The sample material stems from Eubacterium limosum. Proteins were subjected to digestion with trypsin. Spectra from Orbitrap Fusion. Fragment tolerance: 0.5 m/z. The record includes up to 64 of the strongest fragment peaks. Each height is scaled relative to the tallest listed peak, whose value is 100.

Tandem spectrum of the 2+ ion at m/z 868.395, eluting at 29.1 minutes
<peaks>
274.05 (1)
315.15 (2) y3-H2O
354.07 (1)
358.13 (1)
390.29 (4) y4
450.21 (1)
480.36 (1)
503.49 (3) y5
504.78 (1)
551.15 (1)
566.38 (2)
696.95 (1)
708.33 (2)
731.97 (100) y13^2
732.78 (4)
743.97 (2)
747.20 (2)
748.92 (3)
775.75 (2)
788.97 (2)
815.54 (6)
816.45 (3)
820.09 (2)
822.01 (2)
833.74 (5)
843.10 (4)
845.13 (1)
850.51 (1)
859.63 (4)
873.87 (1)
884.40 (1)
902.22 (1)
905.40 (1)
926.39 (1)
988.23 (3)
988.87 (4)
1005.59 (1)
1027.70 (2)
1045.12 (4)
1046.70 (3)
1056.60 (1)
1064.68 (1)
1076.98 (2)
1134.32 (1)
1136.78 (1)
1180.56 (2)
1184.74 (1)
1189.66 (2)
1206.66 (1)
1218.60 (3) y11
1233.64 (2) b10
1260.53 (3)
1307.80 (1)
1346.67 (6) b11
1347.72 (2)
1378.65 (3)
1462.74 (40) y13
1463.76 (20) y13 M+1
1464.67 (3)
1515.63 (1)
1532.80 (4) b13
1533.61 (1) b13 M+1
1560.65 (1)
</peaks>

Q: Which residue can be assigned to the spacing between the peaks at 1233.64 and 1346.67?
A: Gap of 113.03 observed, consistent with residue mass 113.08 for leucine or isoleucine (L/I).

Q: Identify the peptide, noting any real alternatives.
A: C(+57.02)IPFDDEQEVIGEGK
Match confidence: very strong, 99%

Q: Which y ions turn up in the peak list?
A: y4, y5, y11 and y13.